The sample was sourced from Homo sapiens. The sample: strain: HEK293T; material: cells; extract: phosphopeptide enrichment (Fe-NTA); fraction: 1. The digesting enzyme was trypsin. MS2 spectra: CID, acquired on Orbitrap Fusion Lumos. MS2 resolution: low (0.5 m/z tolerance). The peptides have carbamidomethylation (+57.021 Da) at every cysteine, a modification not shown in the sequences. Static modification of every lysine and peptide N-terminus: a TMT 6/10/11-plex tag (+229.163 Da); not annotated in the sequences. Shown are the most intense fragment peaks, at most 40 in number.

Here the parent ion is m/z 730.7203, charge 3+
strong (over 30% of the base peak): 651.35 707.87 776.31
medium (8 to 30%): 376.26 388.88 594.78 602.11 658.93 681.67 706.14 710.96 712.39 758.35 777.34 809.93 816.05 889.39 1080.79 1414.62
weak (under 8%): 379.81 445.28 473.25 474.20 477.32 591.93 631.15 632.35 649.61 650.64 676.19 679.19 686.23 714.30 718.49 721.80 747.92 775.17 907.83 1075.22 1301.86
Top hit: TFNTS[Phospho]TGGLLLPSDTK (weak, 40%) or TFNTST[Phospho]GGLLLPSDTK (very weak, 25%) or TFNT[Phospho]STGGLLLPSDTK (very weak, 15%) or T[Phospho]FNTSTGGLLLPSDTK (very weak, 5%)
The doubt is over which residue is modified.
Source protein: X-ray repair cross-complementing protein 6 (XRCC6, P12956) | Residues: 302-317 | Taxon: Homo sapiens | Measured neutral mass: 2189.139 Da
Marked peaks, assuming the first: b(11)^2+ at 707.87 | y(5) at 776.31 | b(10)^2+ at 651.35 | y(5)^2+ at 388.88 | b(9)^2+ at 594.78 | b(11)-H3PO4^2+ at 658.93 | y(5) isotope at 777.34 | b(10)-H3PO4^2+ at 602.11 | y(6) at 889.39 | y(5)-H2O at 758.35 | y(1) at 376.26 | b(11) at 1414.62 | y(6)^2+ at 445.28 | b(4)-NH3 at 676.19 | y(2) at 477.32 | b(15)^2+ at 907.83 | y(4) at 679.19